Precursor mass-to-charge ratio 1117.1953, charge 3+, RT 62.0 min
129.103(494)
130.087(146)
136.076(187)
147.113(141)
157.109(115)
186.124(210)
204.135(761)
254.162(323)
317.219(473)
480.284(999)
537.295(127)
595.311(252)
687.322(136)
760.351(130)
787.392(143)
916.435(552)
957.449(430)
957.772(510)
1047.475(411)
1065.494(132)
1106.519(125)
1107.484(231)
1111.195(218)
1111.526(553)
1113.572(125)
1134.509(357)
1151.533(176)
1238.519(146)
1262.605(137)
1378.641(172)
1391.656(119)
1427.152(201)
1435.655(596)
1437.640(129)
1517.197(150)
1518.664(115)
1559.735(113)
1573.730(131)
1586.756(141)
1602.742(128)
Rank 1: RPPWSYEMSKEQLMSQEERSFQDYLGK 99%
Mods: none
Molecular formula: C147H221N39O47S2
Mass error: +2.9 ppm
Bonds covered: 16 of 26
Protein match: Guanine nucleotide-binding protein-like 1 (GNL1, P36915)
Location: 132-158
Measured neutral mass: 3348.564 Da
Marked peaks:
* 129.103 = y1-18
* 130.087 = y1-17
* 136.076 = Y immonium
* 147.113 = y1
* 186.124 = y2-18
* 204.135 = y2
* 254.162 = b2
* 317.219 = y3
* 480.284 = y4
* 537.295 = b4
* 595.311 = y5
* 687.322 = b11-18^2
* 760.351 = b12^2
* 787.392 = b6
* 916.435 = b7
* 1047.475 = b8
* 1106.519 = a9
* 1111.195 = p-18^3
* 1111.526 = p-17^3
* 1113.572 = y9
* 1134.509 = b9
* 1262.605 = b10
* 1391.656 = b11
* 1427.152 = b23-17^2
* 1435.655 = b23^2
* 1517.197 = b24^2
* 1573.730 = b25^2
* 1586.756 = y13

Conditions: Source species: Homo sapiens. Cleavage enzyme: trypsin. MS/MS fragmentation: HCD.